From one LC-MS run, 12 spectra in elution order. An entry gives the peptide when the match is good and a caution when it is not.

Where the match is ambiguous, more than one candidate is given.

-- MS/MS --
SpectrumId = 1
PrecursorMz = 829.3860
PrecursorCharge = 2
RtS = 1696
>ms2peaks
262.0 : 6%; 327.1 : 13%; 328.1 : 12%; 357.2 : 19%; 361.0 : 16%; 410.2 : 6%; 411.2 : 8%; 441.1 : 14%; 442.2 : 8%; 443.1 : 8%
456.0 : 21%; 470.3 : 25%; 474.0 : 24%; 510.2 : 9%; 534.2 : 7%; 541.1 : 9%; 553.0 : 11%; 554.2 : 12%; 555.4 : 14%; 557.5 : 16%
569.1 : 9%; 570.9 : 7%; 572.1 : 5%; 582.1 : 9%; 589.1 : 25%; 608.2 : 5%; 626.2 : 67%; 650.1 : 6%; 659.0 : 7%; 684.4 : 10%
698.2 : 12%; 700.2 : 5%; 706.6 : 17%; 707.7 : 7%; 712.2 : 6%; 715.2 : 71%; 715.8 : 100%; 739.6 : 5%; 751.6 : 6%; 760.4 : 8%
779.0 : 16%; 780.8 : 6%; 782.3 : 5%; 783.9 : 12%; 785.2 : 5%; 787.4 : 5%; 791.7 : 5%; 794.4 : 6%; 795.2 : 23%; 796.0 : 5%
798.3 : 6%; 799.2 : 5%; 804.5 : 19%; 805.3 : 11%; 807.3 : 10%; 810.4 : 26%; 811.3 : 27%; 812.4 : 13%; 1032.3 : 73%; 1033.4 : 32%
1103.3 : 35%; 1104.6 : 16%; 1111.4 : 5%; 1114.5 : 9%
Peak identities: 1032.3: y11, 1103.3: y12, 715.8: y15²⁺, 626.2: b6, 810.4: b8, 608.2: b6-H2O, 782.3: a8, 1033.4: y11 M+1
Assignment: LDPTQAPSGN[+0.9840]QGSGEAK
Probability correct: 35%
Other candidates: LDPTQAPSGNQ[+0.9840]GSGEAK 20%
Localization is not certain.

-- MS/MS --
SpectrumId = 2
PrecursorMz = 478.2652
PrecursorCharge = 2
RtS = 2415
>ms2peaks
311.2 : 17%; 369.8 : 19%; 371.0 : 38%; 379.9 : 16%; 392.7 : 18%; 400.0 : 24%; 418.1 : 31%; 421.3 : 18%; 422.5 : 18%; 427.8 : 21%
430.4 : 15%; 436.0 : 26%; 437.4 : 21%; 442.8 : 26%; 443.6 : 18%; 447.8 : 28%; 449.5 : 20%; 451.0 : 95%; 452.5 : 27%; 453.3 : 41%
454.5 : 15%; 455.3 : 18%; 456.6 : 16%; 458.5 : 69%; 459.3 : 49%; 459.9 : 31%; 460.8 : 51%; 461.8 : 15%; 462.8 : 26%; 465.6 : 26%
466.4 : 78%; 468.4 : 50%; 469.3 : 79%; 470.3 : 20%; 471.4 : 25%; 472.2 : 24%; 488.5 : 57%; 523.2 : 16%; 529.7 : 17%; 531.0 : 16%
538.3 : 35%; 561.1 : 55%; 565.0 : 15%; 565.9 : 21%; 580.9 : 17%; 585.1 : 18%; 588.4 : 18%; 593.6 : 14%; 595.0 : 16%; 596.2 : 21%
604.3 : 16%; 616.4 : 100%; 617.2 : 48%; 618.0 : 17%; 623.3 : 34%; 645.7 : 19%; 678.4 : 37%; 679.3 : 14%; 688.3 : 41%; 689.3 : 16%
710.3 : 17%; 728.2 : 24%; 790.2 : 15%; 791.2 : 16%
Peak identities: 488.5: y4, 688.3: y6, 468.4: b5, 710.3: b7, 469.3: precursor-H2O²⁺, 689.3: y6 M+1
Assignment: GPLAQ[+0.9840]IEAR
Probability correct: 95%
Modifications: deamidation on Q5

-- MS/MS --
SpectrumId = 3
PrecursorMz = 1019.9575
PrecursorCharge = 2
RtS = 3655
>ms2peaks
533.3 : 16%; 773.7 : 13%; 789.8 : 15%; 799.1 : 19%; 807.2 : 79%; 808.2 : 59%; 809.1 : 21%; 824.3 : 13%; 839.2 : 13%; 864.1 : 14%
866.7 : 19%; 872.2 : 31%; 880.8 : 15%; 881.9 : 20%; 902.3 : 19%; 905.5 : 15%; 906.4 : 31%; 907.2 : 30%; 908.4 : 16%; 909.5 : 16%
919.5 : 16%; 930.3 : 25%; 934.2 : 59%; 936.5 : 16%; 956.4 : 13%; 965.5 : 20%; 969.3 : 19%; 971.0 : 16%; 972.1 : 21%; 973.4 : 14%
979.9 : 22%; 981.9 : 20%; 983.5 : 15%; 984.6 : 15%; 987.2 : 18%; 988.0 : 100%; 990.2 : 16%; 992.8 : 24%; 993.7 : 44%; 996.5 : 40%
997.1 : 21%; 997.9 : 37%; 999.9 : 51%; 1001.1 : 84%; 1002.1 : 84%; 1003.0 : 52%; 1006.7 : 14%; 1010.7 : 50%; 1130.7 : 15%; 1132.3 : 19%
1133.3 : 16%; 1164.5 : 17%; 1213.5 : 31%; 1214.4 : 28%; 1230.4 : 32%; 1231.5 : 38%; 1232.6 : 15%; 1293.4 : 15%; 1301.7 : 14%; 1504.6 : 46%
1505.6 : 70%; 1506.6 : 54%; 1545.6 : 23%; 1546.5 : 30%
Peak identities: 1293.4: y11, 1505.6: y13, 881.9: y15²⁺, 906.4: b7, 1132.3: b9, 1231.5: b10, 1504.6: b13, 1213.5: b10-H2O, 1010.7: precursor-H2O²⁺, 1133.3: b9 M+1, 1232.6: b10 M+1, 1506.6: y13 M+1
Assignment: YLQQ[+0.9840]PDC[+57.0215]LLVGTN[+0.9840]MDNR
Probability correct: 15%
Other candidates: YLQ[+0.9840]QPDC[+57.0215]LLVGTN[+0.9840]MDNR 15%; YLQQ[+0.9840]PDC[+57.0215]LLVGTNMDN[+0.9840]R 5%; YLQ[+0.9840]QPDC[+57.0215]LLVGTNMDN[+0.9840]R 5%
Localization is not certain.

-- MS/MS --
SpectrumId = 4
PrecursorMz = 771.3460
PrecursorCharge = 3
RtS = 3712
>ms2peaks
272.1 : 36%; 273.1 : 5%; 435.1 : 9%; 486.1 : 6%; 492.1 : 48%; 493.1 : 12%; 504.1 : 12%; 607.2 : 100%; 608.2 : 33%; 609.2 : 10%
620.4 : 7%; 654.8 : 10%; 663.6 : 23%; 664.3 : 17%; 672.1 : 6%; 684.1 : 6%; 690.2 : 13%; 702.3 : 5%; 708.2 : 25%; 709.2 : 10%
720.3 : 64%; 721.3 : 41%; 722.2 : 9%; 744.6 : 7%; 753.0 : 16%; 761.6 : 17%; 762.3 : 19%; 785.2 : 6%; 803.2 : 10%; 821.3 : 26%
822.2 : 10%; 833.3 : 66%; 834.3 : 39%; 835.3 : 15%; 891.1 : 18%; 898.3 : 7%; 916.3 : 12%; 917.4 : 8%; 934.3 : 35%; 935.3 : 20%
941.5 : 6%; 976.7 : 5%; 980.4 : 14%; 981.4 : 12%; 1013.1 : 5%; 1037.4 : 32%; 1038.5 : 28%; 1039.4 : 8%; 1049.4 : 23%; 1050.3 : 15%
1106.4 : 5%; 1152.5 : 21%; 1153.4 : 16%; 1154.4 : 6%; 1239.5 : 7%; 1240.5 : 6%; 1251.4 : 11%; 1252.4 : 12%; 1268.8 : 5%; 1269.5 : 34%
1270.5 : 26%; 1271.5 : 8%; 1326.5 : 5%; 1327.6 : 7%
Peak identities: no ion series assigned
Assignment: no peptide assigned

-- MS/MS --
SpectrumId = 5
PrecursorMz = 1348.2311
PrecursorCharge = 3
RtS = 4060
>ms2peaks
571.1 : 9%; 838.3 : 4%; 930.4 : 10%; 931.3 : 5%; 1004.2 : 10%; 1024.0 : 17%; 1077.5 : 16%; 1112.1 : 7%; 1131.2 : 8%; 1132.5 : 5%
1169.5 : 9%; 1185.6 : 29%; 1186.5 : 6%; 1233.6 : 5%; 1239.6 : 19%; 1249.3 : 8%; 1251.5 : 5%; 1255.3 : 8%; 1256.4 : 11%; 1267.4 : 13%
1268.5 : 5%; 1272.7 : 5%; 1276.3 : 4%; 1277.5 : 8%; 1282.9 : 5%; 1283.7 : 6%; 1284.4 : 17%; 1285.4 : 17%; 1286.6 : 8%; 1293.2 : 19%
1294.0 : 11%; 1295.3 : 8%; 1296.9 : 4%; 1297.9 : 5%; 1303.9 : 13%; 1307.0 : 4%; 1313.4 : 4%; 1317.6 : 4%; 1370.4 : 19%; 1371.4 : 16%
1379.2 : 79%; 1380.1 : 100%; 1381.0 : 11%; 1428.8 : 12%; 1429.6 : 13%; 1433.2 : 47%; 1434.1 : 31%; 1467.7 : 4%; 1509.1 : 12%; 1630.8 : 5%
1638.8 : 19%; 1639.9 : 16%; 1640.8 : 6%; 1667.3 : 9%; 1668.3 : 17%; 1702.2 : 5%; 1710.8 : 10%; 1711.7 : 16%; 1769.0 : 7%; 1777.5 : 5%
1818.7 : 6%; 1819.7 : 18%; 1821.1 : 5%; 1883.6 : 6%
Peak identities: 571.1: y5, 838.3: y14²⁺, 1251.5: y21²⁺, 1380.1: y23²⁺, 1429.6: y24²⁺, 1668.3: y28²⁺, 1711.7: y29²⁺, 1769.0: y30²⁺, 1883.6: y32²⁺, 1256.4: y32³⁺, 1185.6: b10, 1284.4: b11, 1630.8: y27-H2O²⁺, 1267.4: b11-NH3, 1819.7: b15 or y31²⁺, 1186.5: b10 M+1, 1268.5: b11-NH3 M+1, 1285.4: b11 M+1
Assignment: YIQTDSGPYC[+57.0215]VPC[+57.0215]YDNTFAN[+0.9840]TC[+57.0215]AEC[+57.0215]QQ[+0.9840]LIGHDSR
Probability correct: 15%
Other candidates: YIQTDSGPYC[+57.0215]VPC[+57.0215]YDNTFAN[+0.9840]TC[+57.0215]AEC[+57.0215]Q[+0.9840]QLIGHDSR 15%; YIQTDSGPYC[+57.0215]VPC[+57.0215]YDN[+0.9840]TFANTC[+57.0215]AEC[+57.0215]QQLIGHDSR isolated at M+1 10%; YIQTDSGPYC[+57.0215]VPC[+57.0215]YDN[+0.9840]TFANTC[+57.0215]AEC[+57.0215]QQ[+0.9840]LIGHDSR 10%

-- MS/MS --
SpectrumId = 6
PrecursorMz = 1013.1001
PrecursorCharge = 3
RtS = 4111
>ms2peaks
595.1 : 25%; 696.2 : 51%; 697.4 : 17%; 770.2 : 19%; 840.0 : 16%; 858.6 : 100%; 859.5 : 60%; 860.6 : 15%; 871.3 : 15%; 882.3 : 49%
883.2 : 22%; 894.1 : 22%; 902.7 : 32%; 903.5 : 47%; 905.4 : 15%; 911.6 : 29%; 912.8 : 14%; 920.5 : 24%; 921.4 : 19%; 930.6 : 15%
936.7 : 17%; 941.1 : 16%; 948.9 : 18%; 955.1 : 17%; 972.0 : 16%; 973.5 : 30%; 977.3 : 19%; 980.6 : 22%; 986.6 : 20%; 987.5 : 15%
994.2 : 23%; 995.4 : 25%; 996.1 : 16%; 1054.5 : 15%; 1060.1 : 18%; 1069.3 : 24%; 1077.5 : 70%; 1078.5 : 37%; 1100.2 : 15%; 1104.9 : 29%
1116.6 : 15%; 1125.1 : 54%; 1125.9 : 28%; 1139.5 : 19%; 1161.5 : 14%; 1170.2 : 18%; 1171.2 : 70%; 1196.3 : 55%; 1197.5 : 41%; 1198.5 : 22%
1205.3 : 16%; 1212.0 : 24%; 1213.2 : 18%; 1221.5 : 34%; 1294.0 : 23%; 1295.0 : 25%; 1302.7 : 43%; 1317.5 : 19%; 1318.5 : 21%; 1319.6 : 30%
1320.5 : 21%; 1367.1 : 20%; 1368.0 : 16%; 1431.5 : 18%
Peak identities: no ion series assigned
Assignment: none found

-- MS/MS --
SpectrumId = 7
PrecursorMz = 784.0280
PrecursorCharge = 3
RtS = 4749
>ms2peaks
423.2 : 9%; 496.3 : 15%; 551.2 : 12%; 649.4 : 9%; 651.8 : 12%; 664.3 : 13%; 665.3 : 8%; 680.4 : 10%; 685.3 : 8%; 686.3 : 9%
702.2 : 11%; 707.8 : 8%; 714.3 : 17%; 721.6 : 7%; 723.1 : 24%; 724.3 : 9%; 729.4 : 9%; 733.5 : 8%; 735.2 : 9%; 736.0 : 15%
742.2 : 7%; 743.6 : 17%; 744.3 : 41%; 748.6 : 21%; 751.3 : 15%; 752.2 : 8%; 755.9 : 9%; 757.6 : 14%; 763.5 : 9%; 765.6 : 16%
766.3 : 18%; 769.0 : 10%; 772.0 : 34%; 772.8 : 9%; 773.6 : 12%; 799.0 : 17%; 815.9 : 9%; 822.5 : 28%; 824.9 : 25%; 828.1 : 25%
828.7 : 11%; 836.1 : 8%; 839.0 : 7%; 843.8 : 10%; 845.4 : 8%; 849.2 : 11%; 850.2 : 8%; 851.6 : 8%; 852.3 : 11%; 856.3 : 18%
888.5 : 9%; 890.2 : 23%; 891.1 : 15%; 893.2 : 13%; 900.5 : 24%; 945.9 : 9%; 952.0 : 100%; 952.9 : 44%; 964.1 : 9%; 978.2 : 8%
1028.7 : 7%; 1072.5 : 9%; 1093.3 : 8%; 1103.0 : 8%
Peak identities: 423.2: y3, 551.2: y4, 664.3: y5, 707.8: y11²⁺, 751.3: y12²⁺, 824.9: y13²⁺, 702.2: b8, 729.4: b14²⁺, 843.8: b16²⁺, 900.5: b17²⁺, 685.3: b8-NH3, 1093.3: b20-H2O²⁺
Assignment: GAEGSSNVFSMFDQTQIQEFK
Probability correct: 90%
Modifications: none

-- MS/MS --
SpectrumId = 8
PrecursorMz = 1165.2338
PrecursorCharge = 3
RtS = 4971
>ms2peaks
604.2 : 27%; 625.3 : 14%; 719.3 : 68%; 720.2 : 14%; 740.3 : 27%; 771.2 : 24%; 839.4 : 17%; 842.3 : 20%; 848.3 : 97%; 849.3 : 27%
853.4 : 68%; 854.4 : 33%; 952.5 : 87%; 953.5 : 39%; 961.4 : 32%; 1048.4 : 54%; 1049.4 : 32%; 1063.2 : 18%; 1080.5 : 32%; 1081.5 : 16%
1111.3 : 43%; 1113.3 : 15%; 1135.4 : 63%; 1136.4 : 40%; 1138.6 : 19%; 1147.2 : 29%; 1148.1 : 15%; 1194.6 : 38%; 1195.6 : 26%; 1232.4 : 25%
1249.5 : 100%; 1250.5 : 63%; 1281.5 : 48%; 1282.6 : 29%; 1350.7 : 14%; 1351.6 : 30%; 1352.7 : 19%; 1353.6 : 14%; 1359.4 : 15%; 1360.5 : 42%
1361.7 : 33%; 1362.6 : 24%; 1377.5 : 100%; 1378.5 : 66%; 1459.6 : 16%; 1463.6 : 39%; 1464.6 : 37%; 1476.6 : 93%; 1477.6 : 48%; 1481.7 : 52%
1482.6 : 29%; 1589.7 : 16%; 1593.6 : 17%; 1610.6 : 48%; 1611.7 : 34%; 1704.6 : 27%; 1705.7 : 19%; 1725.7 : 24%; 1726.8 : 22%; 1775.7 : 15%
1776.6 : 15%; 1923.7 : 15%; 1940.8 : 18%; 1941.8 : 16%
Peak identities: 771.2: y7, 842.3: y8, 1351.6: y13, 1249.5: b11, 625.3: b11²⁺, 1194.6: b22²⁺, 961.4: b8-NH3, 1232.4: b11-NH3 or y12-H2O, 1352.7: y13 M+1
Assignment: M[+15.9949]FIIDKVDGDVCSLNEFSITGSTYAPEGEVLK
Probability correct: 90%
Modifications: oxidation on M1

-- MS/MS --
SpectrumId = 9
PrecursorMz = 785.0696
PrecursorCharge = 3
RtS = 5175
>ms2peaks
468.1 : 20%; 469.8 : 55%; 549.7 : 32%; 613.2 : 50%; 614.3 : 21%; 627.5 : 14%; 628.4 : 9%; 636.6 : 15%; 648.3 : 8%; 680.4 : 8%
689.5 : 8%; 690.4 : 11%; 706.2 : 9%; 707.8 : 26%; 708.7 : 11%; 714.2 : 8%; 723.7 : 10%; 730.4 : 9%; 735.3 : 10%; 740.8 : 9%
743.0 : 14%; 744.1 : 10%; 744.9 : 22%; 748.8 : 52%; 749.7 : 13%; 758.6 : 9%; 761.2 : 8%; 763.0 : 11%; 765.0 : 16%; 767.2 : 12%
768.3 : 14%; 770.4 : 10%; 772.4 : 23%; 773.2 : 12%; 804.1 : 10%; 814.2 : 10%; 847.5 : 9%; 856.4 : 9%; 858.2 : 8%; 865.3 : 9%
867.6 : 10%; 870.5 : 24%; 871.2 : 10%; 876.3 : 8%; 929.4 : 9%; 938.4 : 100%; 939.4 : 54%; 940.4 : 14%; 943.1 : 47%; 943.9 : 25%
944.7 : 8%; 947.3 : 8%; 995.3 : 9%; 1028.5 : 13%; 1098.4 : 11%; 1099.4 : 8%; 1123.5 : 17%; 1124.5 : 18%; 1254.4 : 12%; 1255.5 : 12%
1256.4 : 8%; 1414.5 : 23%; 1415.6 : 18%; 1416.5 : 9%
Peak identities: 613.2: y5, 938.4: y8, 469.8: y8²⁺, 1098.4: y9, 549.7: y9²⁺, 943.1: y16²⁺, 468.1: b5, 1123.5: b11, 1414.5: b13, 707.8: b13²⁺, 870.5: b16²⁺, 614.3: y5 M+1, 939.4: y8 M+1, 1099.4: y9 M+1, 1415.6: b13 M+1
Assignment: AILGLPNSVEEMC[+57.0215]PDIPVLER isolated at M+1
Probability correct: 90%
Modifications: carbamidomethylation on C13

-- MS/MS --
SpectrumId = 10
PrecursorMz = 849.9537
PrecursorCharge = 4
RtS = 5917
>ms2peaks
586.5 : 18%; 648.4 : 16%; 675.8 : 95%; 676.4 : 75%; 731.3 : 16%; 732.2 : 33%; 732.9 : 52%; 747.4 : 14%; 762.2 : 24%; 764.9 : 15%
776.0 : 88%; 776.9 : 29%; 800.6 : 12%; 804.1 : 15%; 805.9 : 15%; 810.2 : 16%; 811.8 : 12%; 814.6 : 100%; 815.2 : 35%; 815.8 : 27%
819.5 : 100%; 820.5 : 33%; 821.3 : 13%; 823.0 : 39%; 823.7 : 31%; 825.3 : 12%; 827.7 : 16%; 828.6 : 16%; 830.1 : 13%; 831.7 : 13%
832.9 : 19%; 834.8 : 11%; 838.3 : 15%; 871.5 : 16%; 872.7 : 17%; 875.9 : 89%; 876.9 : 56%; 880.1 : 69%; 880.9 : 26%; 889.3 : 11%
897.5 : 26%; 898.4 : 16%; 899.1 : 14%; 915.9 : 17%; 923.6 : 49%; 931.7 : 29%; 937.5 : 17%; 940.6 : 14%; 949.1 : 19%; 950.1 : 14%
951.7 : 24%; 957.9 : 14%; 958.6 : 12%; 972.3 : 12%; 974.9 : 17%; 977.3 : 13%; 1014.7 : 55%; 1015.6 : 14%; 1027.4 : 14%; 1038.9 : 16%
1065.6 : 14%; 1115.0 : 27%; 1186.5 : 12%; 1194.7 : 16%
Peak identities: 586.5: y6, 776.0: y15²⁺, 819.5: y16²⁺, 875.9: y17²⁺, 897.5: b9, 823.7: b16²⁺, 880.1: b17²⁺, 923.6: b18²⁺, 1065.6: b11-NH3, 814.6: b16-H2O²⁺, 1014.7: b20-H2O²⁺, 898.4: b9 M+1
Assignment: WGIVSAGLIANDFTTVLSSLPSSEHQVVAVAAR isolated at M+1
Probability correct: 85%
Modifications: none

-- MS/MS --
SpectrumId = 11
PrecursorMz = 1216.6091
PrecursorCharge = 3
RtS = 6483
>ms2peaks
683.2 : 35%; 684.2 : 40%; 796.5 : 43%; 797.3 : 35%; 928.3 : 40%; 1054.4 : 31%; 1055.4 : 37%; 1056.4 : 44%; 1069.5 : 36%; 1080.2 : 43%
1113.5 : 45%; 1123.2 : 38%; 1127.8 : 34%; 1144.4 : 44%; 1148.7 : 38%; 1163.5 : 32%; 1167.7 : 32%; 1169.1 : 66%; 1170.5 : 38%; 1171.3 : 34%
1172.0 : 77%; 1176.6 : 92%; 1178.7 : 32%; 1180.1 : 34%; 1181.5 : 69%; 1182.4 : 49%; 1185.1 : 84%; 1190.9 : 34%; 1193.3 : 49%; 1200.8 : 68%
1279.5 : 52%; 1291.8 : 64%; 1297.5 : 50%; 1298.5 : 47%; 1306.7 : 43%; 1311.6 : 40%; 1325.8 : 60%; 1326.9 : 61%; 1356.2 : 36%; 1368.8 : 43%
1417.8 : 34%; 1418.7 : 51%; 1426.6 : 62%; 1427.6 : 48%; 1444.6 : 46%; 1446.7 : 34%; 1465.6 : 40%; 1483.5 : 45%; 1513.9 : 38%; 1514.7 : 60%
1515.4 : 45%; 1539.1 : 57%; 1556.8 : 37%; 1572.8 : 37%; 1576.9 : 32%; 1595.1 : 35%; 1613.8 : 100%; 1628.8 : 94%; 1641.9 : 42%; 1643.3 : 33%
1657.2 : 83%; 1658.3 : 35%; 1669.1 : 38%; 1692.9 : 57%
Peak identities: 683.2: y5, 796.5: y6, 1444.6: y12, 1055.4: y18²⁺, 1417.8: y25²⁺, 1539.1: y28²⁺, 1113.5: b11, 928.3: b18²⁺, 1326.9: b25²⁺, 1483.5: b28²⁺, 1556.8: b29²⁺, 1613.8: b30²⁺, 1297.5: y11 or b13, 1426.6: b14 or b27²⁺
Assignment: KPPTFGDASVIALELLN[+0.9840]SGYEFDEGSIIFNQFK
Probability correct: 45%
Other candidates: KPPTFGDASVIALELLNSGYEFDEGSIIFN[+0.9840]QFK 5%
Localization is not certain.

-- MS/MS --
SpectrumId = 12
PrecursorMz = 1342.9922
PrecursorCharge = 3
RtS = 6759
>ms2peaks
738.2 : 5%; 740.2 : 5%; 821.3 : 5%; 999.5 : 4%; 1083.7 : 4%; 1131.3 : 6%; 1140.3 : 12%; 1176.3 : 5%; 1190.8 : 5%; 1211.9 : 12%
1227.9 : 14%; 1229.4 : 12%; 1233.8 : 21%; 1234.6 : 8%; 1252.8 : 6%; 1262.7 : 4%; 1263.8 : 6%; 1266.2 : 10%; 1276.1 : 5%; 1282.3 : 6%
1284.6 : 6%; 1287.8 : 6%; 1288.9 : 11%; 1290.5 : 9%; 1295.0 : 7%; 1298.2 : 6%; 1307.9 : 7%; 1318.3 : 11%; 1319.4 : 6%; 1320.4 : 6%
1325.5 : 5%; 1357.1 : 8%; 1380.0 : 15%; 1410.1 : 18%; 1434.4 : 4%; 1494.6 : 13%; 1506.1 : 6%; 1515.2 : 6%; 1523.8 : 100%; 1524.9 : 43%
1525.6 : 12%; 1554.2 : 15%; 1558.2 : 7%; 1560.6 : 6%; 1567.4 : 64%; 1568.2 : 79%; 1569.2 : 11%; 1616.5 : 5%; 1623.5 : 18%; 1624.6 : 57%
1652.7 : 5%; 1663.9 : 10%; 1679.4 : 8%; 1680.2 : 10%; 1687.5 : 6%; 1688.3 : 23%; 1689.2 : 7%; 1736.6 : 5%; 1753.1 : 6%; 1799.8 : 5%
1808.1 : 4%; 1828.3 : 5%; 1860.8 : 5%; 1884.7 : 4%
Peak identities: 1233.8: y22²⁺, 1290.5: y23²⁺, 1523.8: y27²⁺, 1567.4: y28²⁺, 1688.3: y30²⁺, 1884.7: y33²⁺, 1560.6: b13
Assignment: EEDFMQLSPQELISVISNDSLNVEKEEVVFEAVMK isolated at M+1
Probability correct: 50%
Other candidates: EEDFMQ[+0.9840]LSPQELISVISNDSLNVEKEEVVFEAVMK 10%

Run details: The sample was digested using trypsin. Fragmentation was carried out by CID. Fragment masses are of low resolution, good to about 0.5 m/z.